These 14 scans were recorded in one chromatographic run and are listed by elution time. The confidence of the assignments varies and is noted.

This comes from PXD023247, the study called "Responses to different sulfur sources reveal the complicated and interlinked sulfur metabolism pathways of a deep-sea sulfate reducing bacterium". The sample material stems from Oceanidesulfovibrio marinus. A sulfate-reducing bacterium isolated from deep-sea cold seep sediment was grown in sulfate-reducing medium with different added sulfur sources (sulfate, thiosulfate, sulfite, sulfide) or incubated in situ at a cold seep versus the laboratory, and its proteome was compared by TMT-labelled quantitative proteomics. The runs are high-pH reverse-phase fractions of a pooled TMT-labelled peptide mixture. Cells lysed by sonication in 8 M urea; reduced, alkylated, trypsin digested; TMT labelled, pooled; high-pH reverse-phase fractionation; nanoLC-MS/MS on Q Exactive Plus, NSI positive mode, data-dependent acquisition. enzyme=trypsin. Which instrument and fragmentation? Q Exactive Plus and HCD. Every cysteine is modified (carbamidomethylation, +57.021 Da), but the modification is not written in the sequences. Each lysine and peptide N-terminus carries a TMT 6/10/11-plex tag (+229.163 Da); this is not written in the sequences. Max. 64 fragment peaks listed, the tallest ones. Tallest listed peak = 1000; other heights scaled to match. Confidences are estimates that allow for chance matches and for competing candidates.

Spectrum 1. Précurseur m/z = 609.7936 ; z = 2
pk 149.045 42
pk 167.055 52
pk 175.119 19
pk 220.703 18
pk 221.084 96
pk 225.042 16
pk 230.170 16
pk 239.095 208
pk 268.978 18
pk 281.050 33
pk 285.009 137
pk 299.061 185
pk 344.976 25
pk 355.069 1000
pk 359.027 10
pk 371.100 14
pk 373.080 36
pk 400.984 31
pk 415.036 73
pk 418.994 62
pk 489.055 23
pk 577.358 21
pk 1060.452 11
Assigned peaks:
175.12 y_1 +R
230.17 whole tag
Likeliest peptide: EYYAQCR (60%)

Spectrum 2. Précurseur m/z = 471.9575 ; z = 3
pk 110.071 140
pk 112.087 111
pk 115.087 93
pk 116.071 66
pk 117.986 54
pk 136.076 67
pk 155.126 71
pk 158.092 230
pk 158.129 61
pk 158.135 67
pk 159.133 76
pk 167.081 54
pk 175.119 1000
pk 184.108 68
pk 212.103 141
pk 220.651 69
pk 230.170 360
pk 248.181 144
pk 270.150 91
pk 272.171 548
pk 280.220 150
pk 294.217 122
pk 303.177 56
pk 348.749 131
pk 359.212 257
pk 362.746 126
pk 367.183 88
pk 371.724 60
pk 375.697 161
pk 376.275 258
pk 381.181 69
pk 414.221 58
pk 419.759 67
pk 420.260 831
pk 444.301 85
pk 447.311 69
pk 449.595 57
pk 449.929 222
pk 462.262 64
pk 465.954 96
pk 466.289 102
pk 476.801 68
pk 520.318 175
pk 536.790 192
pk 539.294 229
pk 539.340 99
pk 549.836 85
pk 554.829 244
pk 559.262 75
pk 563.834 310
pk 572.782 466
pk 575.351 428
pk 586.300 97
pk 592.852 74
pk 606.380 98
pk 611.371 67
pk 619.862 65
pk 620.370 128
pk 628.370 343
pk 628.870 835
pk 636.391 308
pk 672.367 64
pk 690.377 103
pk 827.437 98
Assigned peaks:
175.12 y_1 +R
462.26 y_4 +SSL
575.35 y_5 +L
690.38 y_6 +D
827.44 y_7 +H
414.22 y_7++
294.22 b_1++ +K
362.75 b_2++ +H
420.26 b_3++ +D
476.80 b_4++ +L
520.32 b_5++ +S
563.83 b_6++ +S
620.37 b_7++ +L
158.09 y_1-NH3
672.37 y_6-H2O
554.83 b_6-H2O++
611.37 b_7-H2O++
465.95 prec-H2O+++
110.07 imm. H
112.09 imm. R-NH3
230.17 whole tag
466.29 prec-H2O+++ M+1
Likeliest peptide: KHDLSSLR (99%)
Calculated mass: 1412.8505 Da
Intensity explained: 44%
Taxon: Oceanidesulfovibrio marinus

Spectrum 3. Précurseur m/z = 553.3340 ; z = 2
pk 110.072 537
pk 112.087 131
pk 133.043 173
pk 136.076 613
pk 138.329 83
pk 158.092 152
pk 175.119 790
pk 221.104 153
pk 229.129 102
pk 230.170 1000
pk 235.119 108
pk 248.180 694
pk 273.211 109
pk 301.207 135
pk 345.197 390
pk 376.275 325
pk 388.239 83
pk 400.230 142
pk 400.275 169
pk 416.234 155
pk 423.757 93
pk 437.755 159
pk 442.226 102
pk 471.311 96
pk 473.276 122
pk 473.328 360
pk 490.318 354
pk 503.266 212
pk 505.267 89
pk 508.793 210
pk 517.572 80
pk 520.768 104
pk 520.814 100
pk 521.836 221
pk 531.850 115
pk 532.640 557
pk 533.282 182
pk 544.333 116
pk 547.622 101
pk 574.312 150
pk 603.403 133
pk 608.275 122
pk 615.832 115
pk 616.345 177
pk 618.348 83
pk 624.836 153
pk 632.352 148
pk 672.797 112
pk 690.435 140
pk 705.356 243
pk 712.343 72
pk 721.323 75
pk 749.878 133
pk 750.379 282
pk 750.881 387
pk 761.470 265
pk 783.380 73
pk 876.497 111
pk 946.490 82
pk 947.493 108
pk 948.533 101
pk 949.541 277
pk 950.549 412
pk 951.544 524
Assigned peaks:
376.28 y_1 +K
490.32 y_3 +GG
603.40 y_4 +I
690.44 y_5 +S
761.47 y_6 +A
345.20 b_1 +D
416.23 b_2 +A
503.27 b_3 +S
616.35 b_4 +I
388.24 a_2
544.33 prec-H2O++
230.17 whole tag
Likeliest peptide: DASIGGK (80%); DASLGGK (15%)
Leucine and isoleucine cannot be told apart here.

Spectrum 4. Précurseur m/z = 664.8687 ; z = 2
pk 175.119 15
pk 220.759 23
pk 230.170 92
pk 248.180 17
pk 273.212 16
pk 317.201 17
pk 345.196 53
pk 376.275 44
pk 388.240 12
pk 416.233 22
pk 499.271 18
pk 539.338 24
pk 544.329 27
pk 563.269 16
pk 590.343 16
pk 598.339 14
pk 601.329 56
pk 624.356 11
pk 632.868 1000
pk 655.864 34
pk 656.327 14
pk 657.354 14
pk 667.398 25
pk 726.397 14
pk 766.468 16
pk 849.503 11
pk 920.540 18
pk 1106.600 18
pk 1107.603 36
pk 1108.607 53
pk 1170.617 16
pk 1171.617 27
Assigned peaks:
376.28 y_1 +K
539.34 y_2 +Y
667.40 y_3 +Q
766.47 y_4 +V
345.20 b_1 +D
416.23 b_2 +A
563.27 b_3 +M[Oxidation]
849.50 y_5-CH4SO
920.54 y_6-CH4SO
499.27 b_3-CH4SO
598.34 b_4-CH4SO
726.40 b_5-CH4SO
317.20 a_1
388.24 a_2
632.87 prec-CH4SO++
655.86 prec-H2O++
230.17 whole tag
Likeliest peptide: DAM[Oxidation]VQYK (90%)
Calculated mass: 1327.7212 Da
Intensity explained: 80%
Taxon: Oceanidesulfovibrio marinus

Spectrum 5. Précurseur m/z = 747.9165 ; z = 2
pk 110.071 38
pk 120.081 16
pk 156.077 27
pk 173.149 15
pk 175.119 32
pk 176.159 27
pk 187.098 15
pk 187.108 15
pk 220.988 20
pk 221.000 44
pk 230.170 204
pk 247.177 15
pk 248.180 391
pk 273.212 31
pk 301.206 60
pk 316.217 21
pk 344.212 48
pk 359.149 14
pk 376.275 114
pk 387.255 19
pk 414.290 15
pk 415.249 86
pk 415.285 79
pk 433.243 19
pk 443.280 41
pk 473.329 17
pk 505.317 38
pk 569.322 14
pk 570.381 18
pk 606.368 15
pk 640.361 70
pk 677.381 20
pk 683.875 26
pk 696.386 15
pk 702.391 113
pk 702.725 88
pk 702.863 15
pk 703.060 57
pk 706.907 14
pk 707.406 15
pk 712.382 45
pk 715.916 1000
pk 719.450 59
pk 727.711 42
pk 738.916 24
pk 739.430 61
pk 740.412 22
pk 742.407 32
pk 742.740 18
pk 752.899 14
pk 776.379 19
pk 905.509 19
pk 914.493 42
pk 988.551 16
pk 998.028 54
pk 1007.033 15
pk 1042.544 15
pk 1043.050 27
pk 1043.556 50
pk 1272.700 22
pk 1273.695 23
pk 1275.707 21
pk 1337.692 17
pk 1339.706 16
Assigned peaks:
376.28 y_1 +K
505.32 y_2 +E
606.37 y_3 +T
719.45 y_4 +L
905.51 y_6 +AD
344.21 b_1 +N
443.28 b_2 +V
776.38 b_5 +M[Oxidation]AD
988.55 y_7-CH4SO
712.38 b_5-CH4SO
316.22 a_1
415.29 a_2
715.92 prec-CH4SO++
738.92 prec-H2O++
230.17 whole tag
Likeliest peptide: NVM[Oxidation]ADLTEK (90%)
Calculated mass: 1493.8165 Da
Intensity explained: 48%
Taxon: Oceanidesulfovibrio marinus

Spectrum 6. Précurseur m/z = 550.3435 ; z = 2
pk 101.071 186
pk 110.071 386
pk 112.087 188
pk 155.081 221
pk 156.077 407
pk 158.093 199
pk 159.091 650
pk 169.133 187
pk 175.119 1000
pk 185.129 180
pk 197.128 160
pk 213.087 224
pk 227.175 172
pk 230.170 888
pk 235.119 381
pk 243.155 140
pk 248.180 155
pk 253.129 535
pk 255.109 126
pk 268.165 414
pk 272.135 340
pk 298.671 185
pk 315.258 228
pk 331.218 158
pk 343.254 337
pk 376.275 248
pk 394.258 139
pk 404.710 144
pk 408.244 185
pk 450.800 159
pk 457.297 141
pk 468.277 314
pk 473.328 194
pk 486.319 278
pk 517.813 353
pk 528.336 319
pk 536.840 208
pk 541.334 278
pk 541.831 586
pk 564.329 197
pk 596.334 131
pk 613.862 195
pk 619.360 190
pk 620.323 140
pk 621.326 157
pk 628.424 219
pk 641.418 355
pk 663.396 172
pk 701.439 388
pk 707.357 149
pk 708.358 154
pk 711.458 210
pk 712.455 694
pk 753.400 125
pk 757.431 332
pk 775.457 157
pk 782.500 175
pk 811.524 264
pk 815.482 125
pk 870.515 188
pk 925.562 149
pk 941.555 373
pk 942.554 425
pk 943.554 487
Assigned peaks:
175.12 y_1 +R
757.43 y_7
343.25 b_1 +L
457.30 b_2 +N
528.34 b_3 +A
641.42 b_4 +L
712.46 b_5 +A
811.52 b_6 +V
925.56 b_7 +N
158.09 y_1-NH3
272.14 y_2-NH3
315.26 a_1
541.33 prec-H2O++
541.83 prec-NH3++
112.09 imm. R-NH3
230.17 whole tag
Likeliest peptide: LNALAVNR (99%)
Calculated mass: 1098.6712 Da
Intensity explained: 35%
Taxon: Oceanidesulfovibrio marinus

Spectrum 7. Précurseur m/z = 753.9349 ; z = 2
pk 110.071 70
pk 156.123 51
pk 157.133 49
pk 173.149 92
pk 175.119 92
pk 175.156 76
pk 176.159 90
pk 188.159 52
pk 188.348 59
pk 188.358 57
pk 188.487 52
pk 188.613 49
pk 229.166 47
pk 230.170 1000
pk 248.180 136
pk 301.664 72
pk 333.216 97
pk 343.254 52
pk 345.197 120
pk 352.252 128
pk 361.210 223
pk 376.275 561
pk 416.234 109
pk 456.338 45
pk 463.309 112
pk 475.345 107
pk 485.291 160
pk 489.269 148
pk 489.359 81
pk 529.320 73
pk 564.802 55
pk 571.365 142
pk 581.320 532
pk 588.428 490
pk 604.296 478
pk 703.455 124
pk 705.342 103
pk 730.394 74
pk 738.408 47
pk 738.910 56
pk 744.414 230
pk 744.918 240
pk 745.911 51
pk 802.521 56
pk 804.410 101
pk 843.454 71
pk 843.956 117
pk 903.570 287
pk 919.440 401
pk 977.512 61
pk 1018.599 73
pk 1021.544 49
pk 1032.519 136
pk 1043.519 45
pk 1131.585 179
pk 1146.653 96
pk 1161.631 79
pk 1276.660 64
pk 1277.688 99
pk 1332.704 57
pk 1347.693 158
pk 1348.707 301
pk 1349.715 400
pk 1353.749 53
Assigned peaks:
376.28 y_1 +K
475.35 y_2 +V
588.43 y_3 +L
703.46 y_4 +D
802.52 y_5 +V
903.57 y_6 +T
1018.60 y_7 +D
1146.65 y_8 +Q
361.21 b_1 +M
489.27 b_2 +Q
604.30 b_3 +D
705.34 b_4 +T
804.41 b_5 +V
919.44 b_6 +D
1032.52 b_7 +L
1131.59 b_8 +V
333.22 a_1
230.17 whole tag
Likeliest peptide: MQDTVDLVK (99%)
Calculated mass: 1505.8529 Da
Intensity explained: 49%

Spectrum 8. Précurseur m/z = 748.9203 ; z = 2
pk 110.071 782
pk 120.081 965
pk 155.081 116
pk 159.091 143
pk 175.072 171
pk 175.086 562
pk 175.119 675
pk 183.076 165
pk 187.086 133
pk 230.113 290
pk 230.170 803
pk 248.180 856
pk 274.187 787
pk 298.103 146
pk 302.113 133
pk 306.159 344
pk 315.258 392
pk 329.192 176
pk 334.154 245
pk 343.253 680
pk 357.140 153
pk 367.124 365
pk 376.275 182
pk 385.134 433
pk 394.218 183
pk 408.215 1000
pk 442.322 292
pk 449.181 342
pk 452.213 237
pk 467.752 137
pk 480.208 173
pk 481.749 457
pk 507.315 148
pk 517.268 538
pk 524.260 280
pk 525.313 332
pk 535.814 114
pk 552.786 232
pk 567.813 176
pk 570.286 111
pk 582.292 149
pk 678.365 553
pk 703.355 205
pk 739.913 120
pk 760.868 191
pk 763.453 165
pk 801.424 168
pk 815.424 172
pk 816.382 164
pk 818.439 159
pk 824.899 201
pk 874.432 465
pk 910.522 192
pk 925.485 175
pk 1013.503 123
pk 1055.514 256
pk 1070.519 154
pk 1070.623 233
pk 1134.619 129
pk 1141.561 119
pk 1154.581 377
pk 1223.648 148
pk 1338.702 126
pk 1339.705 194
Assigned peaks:
175.12 y_1 +R
274.19 y_2 +V
1055.51 y_9
1154.58 y_10 +V
343.25 b_1 +I
442.32 b_2 +V
763.45 b_5 +GYT
910.52 b_6 +F
1223.65 b_9 +PSE
570.29 y_5-NH3
315.26 a_1
739.91 prec-H2O++
120.08 imm. F
230.17 whole tag
Likeliest peptide: IVGYTFPSEVR (99%)
Calculated mass: 1495.8238 Da
Intensity explained: 31%
Probably mixed in: GYLDHFAAAGPDFEPVPGR [z=3] - y_3 329.19, y_5 525.31, b_4 678.37, y_7 801.42, b_5 815.42, y_9 1013.50, y_10 1070.52, y_11 1141.56

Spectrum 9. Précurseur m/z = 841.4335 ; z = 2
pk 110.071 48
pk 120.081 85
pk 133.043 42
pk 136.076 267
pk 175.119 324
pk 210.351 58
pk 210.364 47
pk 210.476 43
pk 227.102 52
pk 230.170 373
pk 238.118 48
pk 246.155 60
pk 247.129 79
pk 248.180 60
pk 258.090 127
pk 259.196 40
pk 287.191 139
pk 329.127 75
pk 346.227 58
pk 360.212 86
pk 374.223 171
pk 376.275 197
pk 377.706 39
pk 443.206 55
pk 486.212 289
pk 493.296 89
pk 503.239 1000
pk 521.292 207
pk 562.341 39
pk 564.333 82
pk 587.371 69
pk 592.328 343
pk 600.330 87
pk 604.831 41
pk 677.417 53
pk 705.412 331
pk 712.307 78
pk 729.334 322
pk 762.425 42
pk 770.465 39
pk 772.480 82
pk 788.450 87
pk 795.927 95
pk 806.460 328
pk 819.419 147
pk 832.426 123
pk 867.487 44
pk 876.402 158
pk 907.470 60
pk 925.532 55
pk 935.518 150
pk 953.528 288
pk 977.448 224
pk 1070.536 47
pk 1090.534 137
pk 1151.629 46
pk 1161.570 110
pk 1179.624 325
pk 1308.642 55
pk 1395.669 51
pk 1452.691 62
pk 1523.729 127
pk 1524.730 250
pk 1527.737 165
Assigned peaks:
175.12 y_1 +R
246.16 y_2 +A
503.24 y_4 +PC
729.33 y_6 +PE
876.40 y_7 +F
977.45 y_8 +T
1090.53 y_9 +L
1161.57 y_10 +A
1308.64 y_11 +F
1395.67 y_12 +S
287.19 b_1 +G
374.22 b_2 +S
521.29 b_3 +F
592.33 b_4 +A
705.41 b_5 +L
806.46 b_6 +T
953.53 b_7 +F
1179.62 b_9 +PE
486.21 y_4-NH3
712.31 y_6-NH3
788.45 b_6-H2O
935.52 b_7-H2O
259.20 a_1
346.23 a_2
493.30 a_3
564.33 a_4
677.42 a_5
925.53 a_7
1151.63 a_9
832.43 prec-H2O++
227.10 internal-PE
258.09 internal-PC
329.13 internal-PCA
120.08 imm. F
133.04 imm. C(cam)
230.17 whole tag
Likeliest peptide: GSFALTFPEPCAR (99%)
Calculated mass: 1680.8497 Da
Intensity explained: 73%
Taxon: Oceanidesulfovibrio marinus

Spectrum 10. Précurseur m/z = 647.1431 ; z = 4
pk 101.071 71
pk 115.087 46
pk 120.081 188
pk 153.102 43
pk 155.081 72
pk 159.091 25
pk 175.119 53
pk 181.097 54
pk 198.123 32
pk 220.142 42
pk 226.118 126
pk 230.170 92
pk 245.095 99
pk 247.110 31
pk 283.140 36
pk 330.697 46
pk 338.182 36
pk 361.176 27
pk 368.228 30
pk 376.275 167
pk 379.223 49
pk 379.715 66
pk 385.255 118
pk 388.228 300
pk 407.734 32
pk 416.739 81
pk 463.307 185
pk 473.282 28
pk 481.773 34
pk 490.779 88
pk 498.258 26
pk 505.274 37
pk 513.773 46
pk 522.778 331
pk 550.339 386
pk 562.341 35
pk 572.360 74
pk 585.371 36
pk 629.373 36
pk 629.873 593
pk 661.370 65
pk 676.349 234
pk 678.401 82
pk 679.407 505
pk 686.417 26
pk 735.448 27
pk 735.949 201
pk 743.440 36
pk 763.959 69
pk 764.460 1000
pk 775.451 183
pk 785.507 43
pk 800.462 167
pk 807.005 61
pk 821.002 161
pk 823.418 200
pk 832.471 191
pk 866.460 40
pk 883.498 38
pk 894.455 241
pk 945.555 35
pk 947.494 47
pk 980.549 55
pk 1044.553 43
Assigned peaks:
376.28 y_1 +K
463.31 y_2 +S
550.34 y_3 +S
678.40 y_4 +Q
775.45 y_5 +P
388.23 y_5++
832.47 y_6 +G
416.74 y_6++
945.56 y_7 +I
473.28 y_7++
572.36 b_6++
629.87 b_7++ +D
679.41 b_8++ +V
735.95 b_9++ +L
764.46 b_10++ +G
821.00 b_11++ +I
661.37 y_4-NH3
330.70 y_4-H2O++
379.22 y_5-H2O++
379.72 y_5-NH3++
407.73 y_6-H2O++
155.08 internal-GP
198.12 internal-PQ-CO
226.12 internal-PQ
283.14 internal-GPQ
101.07 imm. Q
230.17 whole tag
Likeliest peptide: KLVTQDDVLGIIGPQSSK (99%)
Calculated mass: 2584.5408 Da
Intensity explained: 64%
Taxon: Oceanidesulfovibrio marinus

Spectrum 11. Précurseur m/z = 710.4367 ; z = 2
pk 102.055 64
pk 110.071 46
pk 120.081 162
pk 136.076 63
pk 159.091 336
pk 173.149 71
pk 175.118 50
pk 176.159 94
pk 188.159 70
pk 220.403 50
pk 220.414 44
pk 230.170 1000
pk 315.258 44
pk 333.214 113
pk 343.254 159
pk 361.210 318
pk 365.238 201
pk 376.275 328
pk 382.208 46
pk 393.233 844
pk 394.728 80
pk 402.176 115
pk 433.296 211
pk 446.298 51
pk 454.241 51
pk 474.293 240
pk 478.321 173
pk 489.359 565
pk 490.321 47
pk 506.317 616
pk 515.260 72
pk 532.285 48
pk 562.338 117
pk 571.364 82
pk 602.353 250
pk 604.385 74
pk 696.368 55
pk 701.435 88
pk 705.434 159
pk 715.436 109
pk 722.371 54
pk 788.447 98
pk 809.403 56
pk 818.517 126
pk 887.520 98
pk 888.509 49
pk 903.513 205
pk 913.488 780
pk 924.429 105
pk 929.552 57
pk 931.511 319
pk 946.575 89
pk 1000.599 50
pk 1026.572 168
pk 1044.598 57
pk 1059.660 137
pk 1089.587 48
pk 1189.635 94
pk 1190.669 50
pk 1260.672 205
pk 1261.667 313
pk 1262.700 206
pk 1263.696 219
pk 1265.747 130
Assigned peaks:
376.28 y_1 +K
489.36 y_2 +L
604.39 y_3 +D
705.43 y_4 +T
818.52 y_5 +L
946.58 y_6 +Q
1059.66 y_7 +L
361.21 b_1 +M
474.29 b_2 +L
602.35 b_3 +Q
715.44 b_4 +L
931.51 b_6 +TD
1044.60 b_7 +L
929.55 y_6-NH3
333.21 a_1
446.30 a_2
903.51 a_6
701.44 prec-H2O++
230.17 whole tag
Likeliest peptide: MLQLTDLK (99%)
Calculated mass: 1418.8573 Da
Intensity explained: 39%
Taxon: Oceanidesulfovibrio marinus

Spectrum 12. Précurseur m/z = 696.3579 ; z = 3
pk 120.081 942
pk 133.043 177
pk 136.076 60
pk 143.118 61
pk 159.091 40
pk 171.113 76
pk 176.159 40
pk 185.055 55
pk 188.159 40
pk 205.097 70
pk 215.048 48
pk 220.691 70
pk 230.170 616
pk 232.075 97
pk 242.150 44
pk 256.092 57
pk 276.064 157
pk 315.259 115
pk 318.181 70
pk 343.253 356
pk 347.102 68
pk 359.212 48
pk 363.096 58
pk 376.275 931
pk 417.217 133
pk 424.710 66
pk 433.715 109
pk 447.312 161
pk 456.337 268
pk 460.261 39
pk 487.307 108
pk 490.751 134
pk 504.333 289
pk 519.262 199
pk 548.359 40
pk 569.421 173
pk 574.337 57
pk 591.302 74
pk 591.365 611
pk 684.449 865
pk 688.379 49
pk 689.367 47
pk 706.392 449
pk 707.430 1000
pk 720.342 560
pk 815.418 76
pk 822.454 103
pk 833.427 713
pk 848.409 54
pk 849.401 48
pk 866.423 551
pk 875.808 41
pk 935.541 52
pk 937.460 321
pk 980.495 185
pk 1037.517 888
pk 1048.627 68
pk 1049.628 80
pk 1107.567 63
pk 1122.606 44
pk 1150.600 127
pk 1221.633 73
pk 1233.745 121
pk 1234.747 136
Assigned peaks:
376.28 y_1 +K
504.33 y_2 +Q
591.37 y_3 +S
706.39 y_4 +D
866.42 y_5 +C
433.72 y_5++
937.46 y_6 +A
1107.57 y_8 +GL
359.21 b_1 +E
460.26 b_2 +T
591.30 b_3 +M
720.34 b_4 +E
833.43 b_5 +L
980.50 b_6 +F
1037.52 b_7 +G
1150.60 b_8 +L
1221.63 b_9 +A
487.31 y_2-NH3
574.34 y_3-NH3
688.38 y_4-H2O
689.37 y_4-NH3
848.41 y_5-H2O
849.40 y_5-NH3
424.71 y_5-H2O++
815.42 b_5-H2O
1122.61 a_8
143.12 internal-GL-CO
171.11 internal-GL
205.10 internal-FG
232.08 internal-AC
242.15 internal-GLA
276.06 internal-CD
318.18 internal-LFG
347.10 internal-ACD
363.10 internal-CDS
120.08 imm. F
133.04 imm. C(cam)
230.17 whole tag
Likeliest peptide: ETMELFGLACDSQK (99%)
Calculated mass: 2086.0481 Da
Intensity explained: 67%
Taxon: Oceanidesulfovibrio marinus
Probably mixed in: LLLDPYAK [z=2] - y_2 447.31, b_2 456.34, b_3 569.42, b_4 684.45, y_4 707.43, y_5 822.45, y_6 935.54, y_7 1048.63

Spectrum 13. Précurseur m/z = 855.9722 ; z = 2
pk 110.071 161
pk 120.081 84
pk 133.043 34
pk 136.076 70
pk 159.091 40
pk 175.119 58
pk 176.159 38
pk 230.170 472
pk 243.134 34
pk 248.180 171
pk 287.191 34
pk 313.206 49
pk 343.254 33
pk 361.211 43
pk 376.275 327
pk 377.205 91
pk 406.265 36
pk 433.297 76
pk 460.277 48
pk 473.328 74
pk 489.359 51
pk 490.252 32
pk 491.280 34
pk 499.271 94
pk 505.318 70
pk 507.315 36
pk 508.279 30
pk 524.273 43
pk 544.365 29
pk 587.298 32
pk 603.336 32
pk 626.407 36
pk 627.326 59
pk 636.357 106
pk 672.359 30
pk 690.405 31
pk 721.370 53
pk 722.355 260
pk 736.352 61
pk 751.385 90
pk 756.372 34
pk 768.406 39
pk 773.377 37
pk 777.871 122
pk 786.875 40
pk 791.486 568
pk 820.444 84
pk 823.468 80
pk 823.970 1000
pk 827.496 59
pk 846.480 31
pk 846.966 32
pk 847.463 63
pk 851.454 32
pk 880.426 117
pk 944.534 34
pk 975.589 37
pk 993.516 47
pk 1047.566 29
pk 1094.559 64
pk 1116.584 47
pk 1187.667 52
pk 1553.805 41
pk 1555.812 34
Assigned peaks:
376.28 y_1 +K
507.32 y_2 +M
975.59 y_8
1187.67 y_10 +PD
377.21 b_1 +M[Oxidation]
524.27 b_2 +F
736.35 b_4 +PD
460.28 b_2-CH4SO
672.36 b_4-CH4SO
823.97 prec-CH4SO++
846.97 prec-H2O++
847.46 prec-NH3++
120.08 imm. F
230.17 whole tag
Likeliest peptide: M[Oxidation]FPDAAALAAMK (90%)
Calculated mass: 1709.9250 Da
Intensity explained: 40%

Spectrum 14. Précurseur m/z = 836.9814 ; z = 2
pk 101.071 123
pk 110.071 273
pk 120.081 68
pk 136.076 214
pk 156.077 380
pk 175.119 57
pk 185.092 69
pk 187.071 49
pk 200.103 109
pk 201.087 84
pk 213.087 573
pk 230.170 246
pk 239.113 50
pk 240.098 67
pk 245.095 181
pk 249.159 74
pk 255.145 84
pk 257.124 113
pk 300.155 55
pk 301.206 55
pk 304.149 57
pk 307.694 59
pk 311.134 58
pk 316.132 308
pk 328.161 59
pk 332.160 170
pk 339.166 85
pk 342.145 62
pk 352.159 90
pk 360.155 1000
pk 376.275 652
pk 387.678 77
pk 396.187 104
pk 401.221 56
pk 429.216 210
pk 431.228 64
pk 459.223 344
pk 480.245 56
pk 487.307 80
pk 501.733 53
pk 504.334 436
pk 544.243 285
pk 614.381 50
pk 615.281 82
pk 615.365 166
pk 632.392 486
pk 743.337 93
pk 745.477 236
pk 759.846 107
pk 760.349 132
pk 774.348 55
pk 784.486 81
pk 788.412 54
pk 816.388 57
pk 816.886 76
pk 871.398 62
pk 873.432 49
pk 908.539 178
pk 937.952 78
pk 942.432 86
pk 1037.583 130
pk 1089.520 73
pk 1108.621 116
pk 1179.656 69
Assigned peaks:
175.12 y_1 +R
431.23 y_7++
301.21 b_1 +A
230.17 whole tag
Likeliest peptide: AVELLGDEVMVLR (90%)
Calculated mass: 1671.9432 Da
Intensity explained: 4%